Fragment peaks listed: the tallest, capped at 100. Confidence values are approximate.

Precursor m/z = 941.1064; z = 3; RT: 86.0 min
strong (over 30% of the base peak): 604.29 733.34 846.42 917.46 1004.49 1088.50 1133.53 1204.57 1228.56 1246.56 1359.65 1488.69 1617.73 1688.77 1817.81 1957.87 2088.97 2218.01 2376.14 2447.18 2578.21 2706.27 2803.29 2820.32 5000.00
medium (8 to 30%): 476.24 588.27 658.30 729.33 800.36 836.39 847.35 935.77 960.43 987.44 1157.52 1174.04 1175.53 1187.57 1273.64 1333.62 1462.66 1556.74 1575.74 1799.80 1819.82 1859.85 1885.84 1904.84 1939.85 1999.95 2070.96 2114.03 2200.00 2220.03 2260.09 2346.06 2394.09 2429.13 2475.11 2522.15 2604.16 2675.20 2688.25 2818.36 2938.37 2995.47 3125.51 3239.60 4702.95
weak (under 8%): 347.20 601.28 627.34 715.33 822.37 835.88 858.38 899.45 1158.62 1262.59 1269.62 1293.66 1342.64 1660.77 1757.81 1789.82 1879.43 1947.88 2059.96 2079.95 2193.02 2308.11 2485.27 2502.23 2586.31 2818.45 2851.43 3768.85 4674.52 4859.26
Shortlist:
1. AEMEKEELQSALEEAESALEQEEAK | 99%
Monoisotopic mass: 2820.2859 Da
Error: +4.1 ppm
Bond coverage: 18 of 24
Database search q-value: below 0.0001
Order not shown by the fragments: A1-E7
Identified fragments:
| m/z | ion |
|---|---|
| 347.20 | y3 |
| 476.24 | y4 |
| 588.27 | b10(2+) |
| 604.29 | y5 |
| 658.30 | y12-H2O(2+) |
| 715.33 | y6-H2O |
| 733.34 | y6 |
| 800.36 | b14-H2O(2+) |
| 835.88 | b15-H2O(2+) |
| 836.39 | b15-H2O(2+)+i |
| 846.42 | y7 |
| 847.35 | b7 |
| 899.45 | y8-H2O |
| 917.46 | y8 |
| 960.43 | b8 |
| 1004.49 | y9 |
| 1088.50 | b9 |
| 1133.53 | y10 |
| 1157.52 | b10-H2O |
| 1175.53 | b10 |
| 1204.57 | y11 |
| 1228.56 | b11-H2O |
| 1246.56 | b11 |
| 1333.62 | y12 |
| 1359.65 | b12 |
| 1462.66 | y13 |
| 1488.69 | b13 |
| 1575.74 | y14 |
| 1617.73 | b14 |
| 1660.77 | a15 |
| 1688.77 | b15 |
| 1789.82 | a16 |
| 1799.80 | b16-H2O |
| 1817.81 | b16 |
| 1904.84 | b17 |
| 1957.87 | b18-H2O |
| 2070.96 | b19-H2O |
| 2088.97 | b19 |
| 2200.00 | b20-H2O |
| 2218.01 | b20 |
| 2346.06 | b21 |
| 2475.11 | b22 |
| 2604.16 | b23 |
| 2675.20 | b24 |

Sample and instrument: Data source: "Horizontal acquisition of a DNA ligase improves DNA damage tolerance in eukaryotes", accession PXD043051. In terms of species, the sample is from Adineta vaga. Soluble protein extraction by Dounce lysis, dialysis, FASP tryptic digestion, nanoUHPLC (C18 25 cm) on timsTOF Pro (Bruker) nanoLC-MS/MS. Conditions of this sample: material: whole animal soluble protein extract. The sample was digested using trypsin. The instrument was timsTOF Pro.